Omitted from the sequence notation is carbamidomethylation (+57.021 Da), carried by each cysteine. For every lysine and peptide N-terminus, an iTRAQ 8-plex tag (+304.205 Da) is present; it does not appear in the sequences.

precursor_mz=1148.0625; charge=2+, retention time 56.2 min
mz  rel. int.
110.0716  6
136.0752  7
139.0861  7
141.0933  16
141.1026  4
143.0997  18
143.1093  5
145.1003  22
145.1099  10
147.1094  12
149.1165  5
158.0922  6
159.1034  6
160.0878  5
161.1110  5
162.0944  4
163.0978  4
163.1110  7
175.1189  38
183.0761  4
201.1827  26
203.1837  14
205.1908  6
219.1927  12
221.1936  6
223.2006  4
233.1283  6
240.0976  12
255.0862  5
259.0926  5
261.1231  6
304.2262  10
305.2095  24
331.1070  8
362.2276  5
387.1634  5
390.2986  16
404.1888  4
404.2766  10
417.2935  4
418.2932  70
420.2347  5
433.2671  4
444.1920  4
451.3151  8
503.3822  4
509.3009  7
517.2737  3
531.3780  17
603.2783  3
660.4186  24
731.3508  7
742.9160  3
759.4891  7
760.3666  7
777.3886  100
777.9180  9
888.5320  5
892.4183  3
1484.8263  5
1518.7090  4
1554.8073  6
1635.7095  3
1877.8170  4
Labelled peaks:
- 136.0752: immonium Y
- 158.0922: y(1)-NH3
- 175.1189: y(1)
- 233.1283: internal PY-CO
- 259.0926: internal EE
- 261.1231: internal PY
- 305.2095: intact tag
- 387.1634: y(3)-NH3
- 390.2986: a(1)
- 404.1888: y(3)
- 418.2932: b(1)
- 503.3822: a(2)
- 517.2737: y(4)
- 531.3780: b(2)
- 603.2783: internal PYLND
- 660.4186: b(3)
- 759.4891: b(4)
- 760.3666: y(6)-NH3
- 777.3886: y(6)
- 888.5320: b(5)
- 892.4183: y(7)
- 1635.7095: y(13)
- 1877.8170: y(15)
Best match: IIEVEEEQEDPYLNDR
Conf.: near certain, 99%
Could also be: none
Mass error: -5.1 ppm
Explained intensity: 53%
Bonds covered: 10 of 15
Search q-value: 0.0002
Neutral mass: 2294.110 Da
Order not shown by the fragments: E6-E9, P11-Y12, N14-D15

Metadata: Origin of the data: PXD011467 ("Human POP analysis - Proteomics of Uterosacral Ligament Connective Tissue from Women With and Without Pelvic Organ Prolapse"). Sample origin: Homo sapiens. Sample conditions: material: uterosacral ligament connective tissue. Enzymatic digestion was performed using trypsin. Instrument | Q Exactive.